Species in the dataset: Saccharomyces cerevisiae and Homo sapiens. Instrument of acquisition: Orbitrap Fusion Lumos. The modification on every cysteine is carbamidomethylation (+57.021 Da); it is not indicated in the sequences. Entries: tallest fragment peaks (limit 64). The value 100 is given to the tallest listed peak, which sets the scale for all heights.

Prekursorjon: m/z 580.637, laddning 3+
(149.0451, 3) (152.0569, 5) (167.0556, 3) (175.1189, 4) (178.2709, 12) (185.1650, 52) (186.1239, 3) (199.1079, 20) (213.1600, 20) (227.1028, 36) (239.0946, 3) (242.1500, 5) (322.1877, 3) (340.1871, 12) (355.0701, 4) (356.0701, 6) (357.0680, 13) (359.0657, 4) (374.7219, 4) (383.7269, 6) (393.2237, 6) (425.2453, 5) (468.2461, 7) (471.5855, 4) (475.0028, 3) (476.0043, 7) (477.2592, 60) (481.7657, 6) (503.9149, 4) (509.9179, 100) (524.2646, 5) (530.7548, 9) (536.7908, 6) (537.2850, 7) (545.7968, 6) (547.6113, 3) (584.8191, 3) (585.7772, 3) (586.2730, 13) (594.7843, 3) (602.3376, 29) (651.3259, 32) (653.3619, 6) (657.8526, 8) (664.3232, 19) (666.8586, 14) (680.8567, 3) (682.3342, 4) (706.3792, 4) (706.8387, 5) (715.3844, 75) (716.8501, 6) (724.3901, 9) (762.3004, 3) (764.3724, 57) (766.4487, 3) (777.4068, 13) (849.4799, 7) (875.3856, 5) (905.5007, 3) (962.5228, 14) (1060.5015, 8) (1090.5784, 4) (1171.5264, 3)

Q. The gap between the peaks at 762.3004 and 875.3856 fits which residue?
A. Peak-to-peak difference 113.0852; matches leucine or isoleucine (L/I), residue mass 113.0841.

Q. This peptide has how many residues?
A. The peptide is 15 residues long.

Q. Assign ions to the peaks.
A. 175.1189 (y1 +R), 322.1877 (y2 +F), 393.2237 (y3 +A), 524.2646 (y4 +M), 762.3004 (y6 +T[Phospho]G), 875.3856 (y7 +L), 1060.5015 (y9 +GK), 530.7548 (y9++), 594.7843 (y10++ +Q), 651.3259 (y11++ +L), 764.3724 (y13++ +PE), 509.9179 (y13+++), 547.6113 (y14+++ +L), 213.1600 (b2 +VL), 664.3232 (y6-H3PO4), 777.4068 (y7-H3PO4), 905.5007 (y8-H3PO4), 962.5228 (y9-H3PO4), 481.7657 (y9-H3PO4++), 1090.5784 (y10-H3PO4), 1171.5264 (y10-NH3), 545.7968 (y10-H3PO4++), 585.7772 (y10-H2O++), 586.2730 (y10-NH3++), 602.3376 (y11-H3PO4++), 666.8586 (y12-H3PO4++), 706.8387 (y12-H2O++), 715.3844 (y13-H3PO4++), 185.1650 (a2), 186.1239 (internal GK), 199.1079 (internal PE-CO), 227.1028 (internal PE), 242.1500 (internal LQ), 340.1871 (internal LPE), 468.2461 (internal PELQ), 653.3619 (internal PELQGK)

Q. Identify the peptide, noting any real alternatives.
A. VLPELQGKLT[Phospho]GMAFR
Posterior probability: 99%